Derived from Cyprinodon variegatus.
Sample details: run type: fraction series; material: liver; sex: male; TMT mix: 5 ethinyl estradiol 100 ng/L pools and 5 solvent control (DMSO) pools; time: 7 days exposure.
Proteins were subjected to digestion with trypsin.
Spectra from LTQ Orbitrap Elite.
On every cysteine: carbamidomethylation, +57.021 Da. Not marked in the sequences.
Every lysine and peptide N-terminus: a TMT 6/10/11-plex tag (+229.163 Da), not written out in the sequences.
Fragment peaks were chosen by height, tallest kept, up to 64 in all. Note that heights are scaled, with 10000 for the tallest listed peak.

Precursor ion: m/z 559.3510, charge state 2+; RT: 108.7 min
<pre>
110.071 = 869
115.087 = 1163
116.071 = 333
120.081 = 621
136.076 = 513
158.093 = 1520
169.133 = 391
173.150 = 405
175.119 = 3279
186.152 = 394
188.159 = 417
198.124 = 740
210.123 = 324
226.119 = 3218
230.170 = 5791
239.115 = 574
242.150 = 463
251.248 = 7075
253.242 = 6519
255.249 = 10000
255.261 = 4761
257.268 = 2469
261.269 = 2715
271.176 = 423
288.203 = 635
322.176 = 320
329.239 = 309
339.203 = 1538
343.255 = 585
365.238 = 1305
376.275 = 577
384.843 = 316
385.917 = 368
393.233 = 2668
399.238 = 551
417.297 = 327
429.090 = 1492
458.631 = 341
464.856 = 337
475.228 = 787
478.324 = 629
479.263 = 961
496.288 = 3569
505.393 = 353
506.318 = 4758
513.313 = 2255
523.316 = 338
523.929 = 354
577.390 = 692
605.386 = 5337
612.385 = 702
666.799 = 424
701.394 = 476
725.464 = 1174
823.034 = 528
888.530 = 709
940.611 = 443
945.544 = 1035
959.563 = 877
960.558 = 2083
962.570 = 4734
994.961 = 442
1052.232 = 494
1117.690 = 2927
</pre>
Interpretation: YLVPQLR (highly likely, 95%)
Theoretical neutral mass: 1116.6858 Da
From protein: Lon protease homolog, mitochondrial (LONP1, A0A3Q2DVP3)
Residues: 618-624
Taxon: Cyprinodon variegatus
Order taken from the database: P4-Q5
Assignments: 230.170: cleaved tag | 605.386: b3 | 506.318: b2 | 496.288: y4-NH3 | 175.119: y1 | 1117.690: prec | 393.233: b1 | 513.313: y4 | 339.203: PQL internal | 158.093: y1-NH3 | 365.238: a1 | 725.464: y6 | 612.385: y5 | 577.390: a3 | 288.203: y2 | 478.324: a2 | 399.238: y3-NH3 | 136.076: imm. Y | 271.176: y2-NH3